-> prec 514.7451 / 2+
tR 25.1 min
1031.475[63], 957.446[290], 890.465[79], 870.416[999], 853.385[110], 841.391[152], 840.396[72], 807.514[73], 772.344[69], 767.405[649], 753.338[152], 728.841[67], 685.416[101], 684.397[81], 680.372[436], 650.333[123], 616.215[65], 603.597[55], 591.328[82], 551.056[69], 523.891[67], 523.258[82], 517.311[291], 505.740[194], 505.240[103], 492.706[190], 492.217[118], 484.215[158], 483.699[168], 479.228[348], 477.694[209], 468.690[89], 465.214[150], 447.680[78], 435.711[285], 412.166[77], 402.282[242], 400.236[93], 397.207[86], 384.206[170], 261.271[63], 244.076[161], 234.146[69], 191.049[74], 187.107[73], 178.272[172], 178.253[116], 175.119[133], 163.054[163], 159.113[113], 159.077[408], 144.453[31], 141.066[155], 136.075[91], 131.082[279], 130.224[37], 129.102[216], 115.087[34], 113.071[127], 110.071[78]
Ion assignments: 402.282: y(3); 517.311: y(4); 680.372: y(5); 767.405: y(6); 384.206: y(6) 2+; 870.416: y(7); 435.711: y(7) 2+; 957.446: y(8); 479.228: y(8) 2+; 159.077: b(2); 853.385: y(7)-NH3; 141.066: b(2)-H2O; 244.076: b(3)-H2O; 131.082: a(2); 505.740: precursor-H2O 2+; 163.054: int(SC-CO); 191.049: int(SC); 136.075: immonium Y
Putative peptide: ASCSYDRKV
Confidence: firm, 99%
PTMs: none
Error: -0.0 ppm
Backbone bonds with an ion: 6 of 8
Source protein: Protein SEC13 homolog (SEC13, P55735)
Residues: 75-83
Organism: Homo sapiens
Order not fixed by the main ion series: R7-V9

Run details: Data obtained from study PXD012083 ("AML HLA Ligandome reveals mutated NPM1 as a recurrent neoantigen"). Species: Homo sapiens. Recorded for this sample: clinical group: acute myeloid leukemia; extract: HLA-bound peptides (immunoprecipitation). No protease was added before measurement. Peptides were fragmented with HCD.